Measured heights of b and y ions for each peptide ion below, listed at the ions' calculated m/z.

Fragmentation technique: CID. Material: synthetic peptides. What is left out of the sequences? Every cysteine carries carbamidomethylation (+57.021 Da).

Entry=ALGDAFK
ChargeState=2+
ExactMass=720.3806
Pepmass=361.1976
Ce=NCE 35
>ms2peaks
147.113 1 y1+; 185.128 28 b2+; 242.150 1 b3+; 269.137 1 y5++; 294.181 1 y2+; 325.679 3 y6++; 365.218 1 y3+; 428.214 1 b5+
480.245 1 y4+; 537.267 100 y5+; 575.282 1 b6+; 650.351 2 y6+
$$$$

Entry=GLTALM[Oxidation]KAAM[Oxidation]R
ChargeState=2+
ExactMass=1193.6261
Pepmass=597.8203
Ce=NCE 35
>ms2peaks
171.113 1 b2+; 175.119 7 y1+; 272.160 12 b3+; 322.154 11 y2+; 343.198 20 b4+; 366.210 1 b7++; 370.183 8 y6++; 393.191 49 y3+
426.725 13 y7++; 437.247 3 b9++; 456.282 32 b5+; 462.244 39 y8++; 464.229 72 y4+; 512.768 100 y9++; 569.310 21 y10++; 592.324 31 y5+
603.317 8 b6+; 731.412 17 b7+; 739.359 74 y6+; 802.449 26 b8+; 852.443 32 y7+; 873.486 11 b9+; 923.480 17 y8+; 1020.522 16 b10+
1024.528 7 y9+
$$$$

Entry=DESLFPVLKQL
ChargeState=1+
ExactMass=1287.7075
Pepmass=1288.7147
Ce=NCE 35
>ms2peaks
388.255 5 y3+; 445.193 2 b4+; 501.340 12 y4+; 592.261 9 b5+; 600.408 1 y5+; 689.314 2 b6+; 697.461 90 y6+; 788.383 11 b7+
844.529 26 y7+; 901.467 27 b8+; 957.613 6 y8+; 1029.562 6 b9+; 1044.645 24 y9+; 1157.620 100 b10+; 1173.688 35 y10+
$$$$

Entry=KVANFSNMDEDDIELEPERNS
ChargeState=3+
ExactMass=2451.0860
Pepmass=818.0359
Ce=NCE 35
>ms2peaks
253.122 1 y4++; 299.208 1 b3+; 301.648 1 y5++; 324.179 1 b6++; 366.170 1 y6++; 376.194 2 y3+; 381.201 1 b7++; 413.251 1 b4+
422.712 1 y7++; 487.233 2 y8++; 504.234 1 b9++; 505.237 2 y4+; 543.775 2 y9++; 560.319 4 b5+; 601.288 2 y10++; 602.289 72 y5+
626.269 3 b11++; 647.351 2 b6+; 683.783 8 b12++; 723.323 5 y12++; 731.332 30 y6+; 740.325 17 b13++; 761.394 11 b7+; 780.837 11 y13++
804.846 16 b14++; 844.416 17 y7+; 846.357 4 y14++; 861.388 28 b15++; 892.435 2 b8+; 903.378 5 y15++; 925.909 100 b16++; 946.894 1 y16++
973.458 11 y8+; 974.436 10 b17++; 1007.461 2 b9+; 1077.450 3 y18++; 1086.543 3 y9+; 1112.969 2 y19++; 1117.008 18 b19++; 1136.504 2 b10+
1162.503 2 y20++; 1174.029 5 b20++; 1201.570 2 y10+; 1251.531 2 b11+; 1316.596 1 y11+; 1366.558 2 b12+; 1479.642 3 b13+; 1560.666 1 y13+
1608.685 1 b14+; 1691.707 1 y14+; 1721.769 1 b15+; 1850.811 1 b16+
$$$$

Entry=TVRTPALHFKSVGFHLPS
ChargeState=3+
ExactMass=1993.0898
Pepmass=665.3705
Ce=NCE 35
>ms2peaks
201.123 1 b2+; 203.103 6 y2+; 227.126 1 y4++; 278.166 1 b5++; 316.187 2 y3+; 329.171 1 y6++; 357.224 1 b3+; 370.227 1 b7++
422.222 1 y8++; 438.756 4 b8++; 453.246 1 y4+; 458.272 1 b4+; 486.269 1 y9++; 512.290 3 b9++; 555.325 3 b5+; 576.338 3 b10++
600.314 3 y5+; 626.362 4 b6+; 628.333 5 y11++; 669.388 1 b12++; 684.875 1 y12++; 697.899 1 b13++; 720.393 1 y13++; 739.446 3 b7+
756.404 1 y7+; 771.433 3 b14++; 819.444 1 y15++; 839.962 9 b15++; 843.436 3 y8+; 876.505 3 b8+; 896.504 100 b16++; 897.494 15 y16++
945.031 3 b17++; 971.531 1 y9+; 1023.573 1 b9+; 1118.599 1 y10+; 1151.668 1 b10+; 1238.700 1 b11+; 1541.859 1 b14+
$$$$

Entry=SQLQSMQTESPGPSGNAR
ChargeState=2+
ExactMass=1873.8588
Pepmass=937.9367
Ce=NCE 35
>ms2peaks
360.199 1 y3+; 417.220 4 y4+; 457.241 2 b4+; 486.231 1 y10++; 544.273 3 b5+; 600.784 1 y12++; 601.305 12 y6+; 658.327 11 y7+
666.304 1 y13++; 675.313 14 b6+; 755.379 100 y8+; 803.372 15 b7+; 830.391 13 y16++; 842.411 83 y9+; 894.421 4 y17++; 904.419 6 b8+
971.454 13 y10+; 1033.462 30 b9+; 1072.502 17 y11+; 1120.494 56 b10+; 1200.560 18 y12+; 1274.568 9 b12+; 1331.601 7 y13+; 1418.633 20 y14+
1458.653 1 b14+; 1546.691 2 y15+; 1700.754 4 b17+
$$$$

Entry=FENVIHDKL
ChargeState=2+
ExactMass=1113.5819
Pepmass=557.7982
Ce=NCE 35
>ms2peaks
260.197 15 y2+; 277.118 40 b2+; 313.187 36 y5++; 375.224 25 y3+; 391.161 26 b3+; 419.743 17 y7++; 428.203 7 b7++; 490.230 38 b4+
492.251 100 b8++; 512.283 68 y4+; 603.314 13 b5+; 625.367 50 y5+; 724.435 16 y6+; 740.373 23 b6+; 838.478 55 y7+; 855.400 25 b7+
967.521 5 y8+; 983.495 6 b8+
$$$$

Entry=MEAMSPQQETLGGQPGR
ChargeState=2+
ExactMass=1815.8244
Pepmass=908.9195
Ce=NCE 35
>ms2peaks
261.090 1 b2+; 329.193 32 y3+; 332.127 11 b3+; 393.217 1 y8++; 457.252 6 y4+; 457.738 1 y9++; 463.168 3 b4+; 514.273 12 y5+
550.200 8 b5+; 571.295 42 y6+; 585.797 1 y11++; 634.323 20 y12++; 647.253 1 b6+; 677.839 17 y13++; 684.379 13 y7+; 743.359 8 y14++
775.311 3 b7+; 778.878 18 y15++; 785.426 21 y8+; 843.399 2 y16++; 903.370 1 b8+; 914.469 7 y9+; 1032.412 9 b9+; 1042.528 12 y10+
1133.460 6 b10+; 1170.586 3 y11+; 1246.544 20 b11+; 1267.639 100 y12+; 1303.566 7 b12+; 1354.671 47 y13+; 1360.587 5 b13+; 1485.711 4 y14+
1488.646 60 b14+; 1556.749 2 y15+; 1585.698 3 b15+; 1642.720 3 b16+
$$$$

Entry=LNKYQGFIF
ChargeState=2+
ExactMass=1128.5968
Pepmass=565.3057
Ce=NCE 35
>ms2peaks
166.086 13 y1+; 228.134 13 b2+; 260.150 1 b4++; 279.170 40 y2+; 356.229 12 b3+; 426.224 14 b7++; 426.239 14 y3+; 451.742 9 y7++
482.766 100 b8++; 483.260 100 y4+; 508.764 3 y8++; 519.293 14 b4+; 611.319 10 y5+; 647.351 66 b5+; 704.373 7 b6+; 774.382 17 y6+
851.441 65 b7+; 902.477 46 y7+; 964.525 65 b8+; 1016.520 8 y8+
$$$$

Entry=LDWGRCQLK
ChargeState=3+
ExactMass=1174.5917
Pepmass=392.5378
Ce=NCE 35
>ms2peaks
147.113 4 y1+; 229.118 3 b2+; 260.197 1 y2+; 314.664 30 b5++; 352.697 2 y5++; 381.208 21 y6++; 388.255 1 y3+; 394.679 1 b6++
415.198 2 b3+; 458.708 3 b7++; 472.219 1 b4+; 474.248 31 y7++; 531.761 100 y8++; 548.286 1 y4+; 628.320 1 b5+; 704.387 1 y5+
761.409 1 y6+; 788.351 1 b6+; 916.409 1 b7+; 947.488 1 y7+
$$$$

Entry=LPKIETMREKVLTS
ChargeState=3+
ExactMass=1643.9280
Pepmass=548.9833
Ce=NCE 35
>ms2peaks
170.123 1 b3++; 207.098 5 y2+; 211.144 5 b2+; 274.176 1 y5++; 291.186 1 b5++; 320.182 1 y3+; 339.239 5 b3+; 407.231 2 b7++
416.748 1 y7++; 419.250 1 y4+; 452.323 5 b4+; 482.268 11 y8++; 485.281 4 b8++; 532.792 9 y9++; 581.366 4 b5+; 597.313 19 y10++
613.850 6 b10++; 653.855 41 y11++; 663.384 29 b11++; 676.388 2 y6+; 682.413 3 b6+; 717.903 89 y12++; 719.926 54 b12++; 766.429 75 y13++
770.450 100 b13++; 813.454 1 b7+; 832.489 1 y7+; 963.529 1 y8+; 969.555 1 b8+; 1064.577 1 y9+; 1098.598 1 b9+; 1193.620 1 y10+
1306.703 1 y11+
$$$$

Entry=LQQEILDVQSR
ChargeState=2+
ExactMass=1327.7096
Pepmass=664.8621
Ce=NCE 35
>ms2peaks
242.150 20 b2+; 262.151 10 y2+; 359.198 1 y6++; 370.208 11 b3+; 390.210 36 y3+; 415.740 1 y7++; 480.261 1 y8++; 489.278 30 y4+
499.251 19 b4+; 544.291 31 y9++; 604.305 89 y5+; 608.320 9 y10++; 612.335 45 b5+; 717.389 100 y6+; 725.419 36 b6+; 830.473 46 y7+
840.446 18 b7+; 939.515 26 b8+; 959.516 41 y8+; 1067.573 14 b9+; 1087.574 98 y9+; 1154.605 3 b10+; 1215.633 1 y10+
$$$$

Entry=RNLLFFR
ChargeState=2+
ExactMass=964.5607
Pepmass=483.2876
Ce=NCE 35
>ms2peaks
175.119 46 y1+; 249.163 1 b4++; 271.151 9 b2+; 322.187 10 y2+; 348.216 1 y5++; 384.235 12 b3+; 396.232 1 b6++; 405.237 1 y6++
469.256 28 y3+; 497.319 44 b4+; 582.340 22 y4+; 644.388 100 b5+; 695.424 37 y5+; 791.456 92 b6+; 809.467 79 y6+
$$$$